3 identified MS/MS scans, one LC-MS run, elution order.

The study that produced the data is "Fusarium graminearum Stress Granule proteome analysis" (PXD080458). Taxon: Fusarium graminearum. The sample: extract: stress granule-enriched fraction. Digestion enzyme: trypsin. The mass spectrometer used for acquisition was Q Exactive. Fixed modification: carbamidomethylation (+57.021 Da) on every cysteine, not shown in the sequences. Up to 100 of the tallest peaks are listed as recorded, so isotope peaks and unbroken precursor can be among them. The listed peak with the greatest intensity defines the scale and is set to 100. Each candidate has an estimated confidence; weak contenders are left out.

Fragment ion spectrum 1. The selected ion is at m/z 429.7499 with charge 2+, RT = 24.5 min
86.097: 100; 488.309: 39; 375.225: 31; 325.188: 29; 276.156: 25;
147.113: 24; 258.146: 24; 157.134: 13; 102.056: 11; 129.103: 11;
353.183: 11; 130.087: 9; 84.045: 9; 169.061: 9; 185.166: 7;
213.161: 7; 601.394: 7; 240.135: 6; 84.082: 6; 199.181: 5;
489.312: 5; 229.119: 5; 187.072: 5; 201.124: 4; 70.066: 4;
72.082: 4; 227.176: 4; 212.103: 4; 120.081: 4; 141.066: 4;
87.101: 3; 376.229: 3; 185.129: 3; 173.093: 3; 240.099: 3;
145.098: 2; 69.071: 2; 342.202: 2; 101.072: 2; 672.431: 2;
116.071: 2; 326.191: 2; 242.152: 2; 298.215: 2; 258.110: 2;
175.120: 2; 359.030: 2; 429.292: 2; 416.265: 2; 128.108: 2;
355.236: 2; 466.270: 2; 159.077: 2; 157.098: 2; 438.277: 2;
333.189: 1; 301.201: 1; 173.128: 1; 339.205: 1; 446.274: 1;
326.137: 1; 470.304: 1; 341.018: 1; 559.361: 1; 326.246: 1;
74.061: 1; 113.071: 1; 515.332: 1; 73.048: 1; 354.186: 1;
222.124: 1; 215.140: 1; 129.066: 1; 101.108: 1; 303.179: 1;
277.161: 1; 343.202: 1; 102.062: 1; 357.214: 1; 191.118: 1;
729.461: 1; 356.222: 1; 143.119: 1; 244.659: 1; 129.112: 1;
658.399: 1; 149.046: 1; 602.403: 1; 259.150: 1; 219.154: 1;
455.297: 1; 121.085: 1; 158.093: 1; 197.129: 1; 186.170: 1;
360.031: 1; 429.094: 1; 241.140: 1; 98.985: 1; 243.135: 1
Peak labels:
86.097,Imm-L/I
488.309,y4+
375.225,y3+
276.156,y2+
147.113,y1+
258.146,y2-H2O+
157.134,internal-AI-CO
102.056,a1+
129.103,y1-H2O+
353.183,b4-H2O+
130.087,y1-NH3+
84.045,Imm-E-H2O
169.061,b2-H2O+
185.166,internal-IV-CO
213.161,internal-IV
601.394,y5+
84.082,Imm-K-NH3
199.181,internal-II-CO
489.312,y4+ isotope
229.119,internal-VE
187.072,b2+
201.124,internal-VE-CO
72.082,Imm-V
227.176,internal-II
87.101,Imm-L/I isotope
376.229,y3+ isotope
185.129,internal-AI
240.099,b3-H2O+
342.202,internal-IVE
101.072,internal-GA-CO
672.431,y6+
242.152,internal-GAI
298.215,internal-AII
258.110,b3+
355.236,internal-GAII
466.270,b5-H2O+
159.077,a2+
301.201,y5++
470.304,y4-H2O+
326.246,internal-IIV
354.186,b4-H2O+ isotope
129.066,internal-GA
101.108,Imm-K
277.161,y2+ isotope
343.202,internal-IVE isotope
357.214,y3-H2O+
356.222,y7-H2O++
244.659,y4++
602.403,y5+ isotope
259.150,y2-H2O+ isotope
186.170,internal-IV-CO isotope
Ranking:
1. EGAIIVEK | very high, 99%

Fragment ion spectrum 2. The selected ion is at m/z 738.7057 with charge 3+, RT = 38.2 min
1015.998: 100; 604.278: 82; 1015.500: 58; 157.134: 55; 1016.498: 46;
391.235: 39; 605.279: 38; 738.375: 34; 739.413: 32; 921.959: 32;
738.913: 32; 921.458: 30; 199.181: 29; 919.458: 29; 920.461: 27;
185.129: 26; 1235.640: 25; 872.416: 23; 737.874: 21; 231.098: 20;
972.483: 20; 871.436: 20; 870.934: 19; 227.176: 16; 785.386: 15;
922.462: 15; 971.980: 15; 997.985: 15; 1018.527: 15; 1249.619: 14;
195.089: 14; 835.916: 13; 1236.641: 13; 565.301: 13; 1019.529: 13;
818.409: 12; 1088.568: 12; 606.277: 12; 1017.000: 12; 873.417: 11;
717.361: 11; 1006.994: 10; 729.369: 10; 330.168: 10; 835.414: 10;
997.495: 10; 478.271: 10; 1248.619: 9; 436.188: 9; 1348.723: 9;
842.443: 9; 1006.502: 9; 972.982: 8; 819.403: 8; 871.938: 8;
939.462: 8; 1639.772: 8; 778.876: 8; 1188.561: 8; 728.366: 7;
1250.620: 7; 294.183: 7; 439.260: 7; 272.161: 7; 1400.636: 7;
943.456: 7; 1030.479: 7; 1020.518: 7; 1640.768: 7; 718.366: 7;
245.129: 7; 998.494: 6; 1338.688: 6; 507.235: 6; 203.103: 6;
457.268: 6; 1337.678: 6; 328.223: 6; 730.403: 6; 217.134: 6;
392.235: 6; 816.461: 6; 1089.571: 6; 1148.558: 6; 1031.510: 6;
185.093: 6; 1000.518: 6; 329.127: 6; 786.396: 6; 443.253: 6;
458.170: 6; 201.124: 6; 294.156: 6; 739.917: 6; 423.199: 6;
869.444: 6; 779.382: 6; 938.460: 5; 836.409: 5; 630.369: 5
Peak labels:
1015.998,y20++ isotope
1015.500,y20++
157.134,a2+
1016.498,y20++ 2nd isotope
391.235,y3+
921.959,y18++ isotope
921.458,y18++
185.129,b2+
872.416,y8+
972.483,y19++ isotope
871.436,y17++ isotope
870.934,y17++
785.386,y7+
922.462,y18++ 2nd isotope
971.980,y19++
835.916,y16++ isotope
565.301,y5+
1017.000,y20++ 3rd isotope
873.417,y8+ isotope
835.414,y16++
478.271,y4+
1006.502,y20-H2O++
972.982,y19++ 2nd isotope
871.938,y17++ 2nd isotope
778.876,y15++
1188.561,y12+
728.366,y6+
294.183,y2+
272.161,b3+
1400.636,y14+
943.456,y9+
1030.479,y10+
507.235,y10-NH3++
392.235,y3+ isotope
786.396,y7+ isotope
779.382,y15++ isotope
Ranking:
1. ALSTTAIRPDSASASGYSSPFK | very high, 99%

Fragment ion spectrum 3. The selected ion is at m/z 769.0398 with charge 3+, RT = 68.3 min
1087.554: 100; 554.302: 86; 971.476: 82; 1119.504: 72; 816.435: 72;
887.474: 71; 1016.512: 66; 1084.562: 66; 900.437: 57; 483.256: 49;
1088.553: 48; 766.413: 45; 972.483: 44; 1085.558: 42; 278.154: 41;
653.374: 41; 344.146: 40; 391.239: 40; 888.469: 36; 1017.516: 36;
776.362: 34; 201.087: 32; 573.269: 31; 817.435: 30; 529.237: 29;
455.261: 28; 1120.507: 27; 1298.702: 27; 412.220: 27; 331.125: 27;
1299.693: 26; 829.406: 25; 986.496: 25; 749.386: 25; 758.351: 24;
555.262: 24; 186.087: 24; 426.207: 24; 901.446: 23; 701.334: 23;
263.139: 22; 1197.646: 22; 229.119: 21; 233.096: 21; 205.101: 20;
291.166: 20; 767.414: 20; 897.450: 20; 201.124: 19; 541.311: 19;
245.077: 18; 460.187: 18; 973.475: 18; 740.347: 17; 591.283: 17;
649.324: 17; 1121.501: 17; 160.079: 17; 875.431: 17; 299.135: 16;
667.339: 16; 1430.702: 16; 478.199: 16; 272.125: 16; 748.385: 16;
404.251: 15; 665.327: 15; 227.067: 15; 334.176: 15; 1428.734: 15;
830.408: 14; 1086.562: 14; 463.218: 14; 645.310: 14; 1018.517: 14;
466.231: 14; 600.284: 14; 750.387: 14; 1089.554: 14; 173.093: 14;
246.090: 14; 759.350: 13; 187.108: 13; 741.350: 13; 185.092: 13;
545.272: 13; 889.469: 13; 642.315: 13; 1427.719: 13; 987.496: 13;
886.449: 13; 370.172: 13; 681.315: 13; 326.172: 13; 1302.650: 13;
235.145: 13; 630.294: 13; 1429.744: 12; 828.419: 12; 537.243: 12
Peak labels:
1087.554,y9+
554.302,y4+
1119.504,b11+
816.435,y6+
887.474,y7+
1016.512,y8+
1088.553,y9+ isotope
278.154,y2+
653.374,y5+
344.146,internal-VED
391.239,y3+
1017.516,y8+ isotope
776.362,b8+
573.269,b6-H2O+
817.435,y6+ isotope
1120.507,b11+ isotope
829.406,y14++
986.496,y18++
758.351,b8-H2O+
426.207,internal-YVY
233.096,b2+
205.101,a2+
460.187,b5-H2O+
591.283,b6+
875.431,b9+
1430.702,y12+
478.199,b5+
272.125,internal-AEA
334.176,internal-AYV
463.218,internal-EAYV
1018.517,y8+ 2nd isotope
1089.554,y9+ 2nd isotope
759.350,b8-H2O+ isotope
630.294,b7-H2O+
Ranking:
1. MTTGSIGQVEDVAEAYVYLMK | very high, 99%